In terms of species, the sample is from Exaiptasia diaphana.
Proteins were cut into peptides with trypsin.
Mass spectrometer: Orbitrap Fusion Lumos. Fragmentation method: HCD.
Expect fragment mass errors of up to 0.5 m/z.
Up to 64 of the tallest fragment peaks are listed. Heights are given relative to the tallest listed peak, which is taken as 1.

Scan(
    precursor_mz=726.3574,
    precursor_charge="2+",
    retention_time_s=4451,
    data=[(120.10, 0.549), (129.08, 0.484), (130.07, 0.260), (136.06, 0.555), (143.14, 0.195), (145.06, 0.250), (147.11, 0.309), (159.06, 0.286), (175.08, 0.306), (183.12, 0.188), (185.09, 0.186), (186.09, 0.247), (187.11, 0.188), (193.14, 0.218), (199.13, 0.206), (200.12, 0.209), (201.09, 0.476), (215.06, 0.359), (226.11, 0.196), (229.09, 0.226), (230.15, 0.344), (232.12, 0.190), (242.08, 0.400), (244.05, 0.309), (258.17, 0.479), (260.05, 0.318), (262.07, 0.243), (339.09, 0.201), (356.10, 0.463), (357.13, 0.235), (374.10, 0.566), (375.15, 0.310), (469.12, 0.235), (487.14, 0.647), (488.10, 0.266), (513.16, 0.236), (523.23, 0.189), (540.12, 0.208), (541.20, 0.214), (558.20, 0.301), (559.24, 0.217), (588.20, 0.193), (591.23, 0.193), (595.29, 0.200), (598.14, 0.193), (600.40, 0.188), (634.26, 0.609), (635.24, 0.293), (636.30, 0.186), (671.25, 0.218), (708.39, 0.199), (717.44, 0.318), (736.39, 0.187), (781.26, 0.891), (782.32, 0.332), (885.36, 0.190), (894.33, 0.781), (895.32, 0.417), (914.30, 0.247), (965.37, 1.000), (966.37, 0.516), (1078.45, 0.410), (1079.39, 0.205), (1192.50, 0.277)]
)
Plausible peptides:
#1 [Carbamidomethyl]-DSNLALFGSDLDK (prob. 0.45)
#2 D[Carbamidomethyl]SNLALFGSDLDK (prob. 0.25)
These differ only in where the modification sits.
Neutral mass: 1450.700 Da
Labelled peaks for the leading candidate:
y1 147.11
y2 262.07
y6 634.26
y7 781.26
y8 894.33
y9 965.37
y10 1078.45
y11 1192.50
b2 260.05
b3 374.10
b4 487.14
b5 558.20
b6 671.25
y1-H2O 129.08
b2-H2O 242.08
b3-H2O 356.10
b4-H2O 469.12
b5-H2O 540.12
b5-NH3 541.20
a1 145.06
a2 232.12
precursor-H2O^2 717.44
immonium F 120.10
b4+i 488.10
y6+i 635.24
y7+i 782.32
y8+i 895.32
y9+i 966.37
y10+i 1079.39